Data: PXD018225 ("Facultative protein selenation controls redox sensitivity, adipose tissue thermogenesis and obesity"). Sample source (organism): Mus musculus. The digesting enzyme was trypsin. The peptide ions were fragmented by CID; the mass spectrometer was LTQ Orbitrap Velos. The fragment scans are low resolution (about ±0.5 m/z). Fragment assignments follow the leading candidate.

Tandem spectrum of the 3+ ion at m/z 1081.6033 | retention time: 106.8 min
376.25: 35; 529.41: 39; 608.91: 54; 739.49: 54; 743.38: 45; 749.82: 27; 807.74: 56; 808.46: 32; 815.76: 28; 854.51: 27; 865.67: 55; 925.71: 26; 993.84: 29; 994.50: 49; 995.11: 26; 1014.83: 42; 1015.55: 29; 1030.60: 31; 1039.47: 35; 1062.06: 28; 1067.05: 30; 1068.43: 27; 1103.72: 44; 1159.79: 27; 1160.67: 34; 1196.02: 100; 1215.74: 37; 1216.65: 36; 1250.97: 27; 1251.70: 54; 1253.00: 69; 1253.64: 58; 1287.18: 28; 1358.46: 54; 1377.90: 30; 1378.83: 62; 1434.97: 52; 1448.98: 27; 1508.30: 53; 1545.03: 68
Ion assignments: 376.25 [y1] | 739.49 [y4] | 854.51 [y5] | 925.71 [y6] | 815.76 [y12^2+] | 1014.83 [y16^2+] | 1250.97 [y18^2+] | 529.41 [b3] | 743.38 [b5] | 1215.74 [b7] | 807.74 [b11^2+] | 994.50 [b14^2+] | 1159.79 [b17^2+] | 1253.00 [b19^2+] | 1377.90 [b21^2+] | 749.82 [b10^2+ or y11-17^2+] | 1216.65 [b7 iso1]
Top candidate: (+229.16)-LADVDK(+229.16)DGLLDDEEFALAN(+0.98)HLIK(+229.16)
Match probability: 95%
Modified residues: a TMT 6/10/11-plex tag on the N-terminus, a TMT 6/10/11-plex tag on K6, deamidation on N19 and a TMT 6/10/11-plex tag on K23
Error: +5.9 ppm
Backbone bonds with an ion: 10 of 22
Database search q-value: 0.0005